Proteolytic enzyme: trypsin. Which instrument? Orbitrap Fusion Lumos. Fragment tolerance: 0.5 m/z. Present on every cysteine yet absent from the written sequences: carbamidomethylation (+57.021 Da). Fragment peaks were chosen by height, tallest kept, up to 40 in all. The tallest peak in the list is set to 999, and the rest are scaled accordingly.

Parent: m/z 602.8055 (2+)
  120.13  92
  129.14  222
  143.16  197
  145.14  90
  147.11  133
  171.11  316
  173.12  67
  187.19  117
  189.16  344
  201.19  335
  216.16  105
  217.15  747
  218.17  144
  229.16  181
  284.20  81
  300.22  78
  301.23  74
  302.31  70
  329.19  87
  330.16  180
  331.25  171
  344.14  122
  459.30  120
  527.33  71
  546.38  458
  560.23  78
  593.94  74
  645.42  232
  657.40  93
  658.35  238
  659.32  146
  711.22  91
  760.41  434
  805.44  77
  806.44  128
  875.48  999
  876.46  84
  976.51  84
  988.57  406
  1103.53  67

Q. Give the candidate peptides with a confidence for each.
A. TDIDDVSQLAK (very high, 99%)

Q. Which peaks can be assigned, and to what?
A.
y8+ 875.48
b2+ 217.15
y5+ 546.38
y7+ 760.41
y9+ 988.57
a2+ 189.16
y2-NH3+ 201.19
y6+ 645.42
y1-H2O+ 129.14
b3+ 330.16
y3+ 331.25
b6+ 659.32
y2+ 218.17
y1+ 147.11
y4+ 459.30
y8+ M+1 876.46
b5+ 560.23
precursor-H2O++ 593.94
y10+ 1103.53

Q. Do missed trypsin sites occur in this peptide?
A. It has none.

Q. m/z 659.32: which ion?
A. The signal at m/z 659.32 corresponds to b6+, namely the first 6 residues (TDIDDV), charge 1+.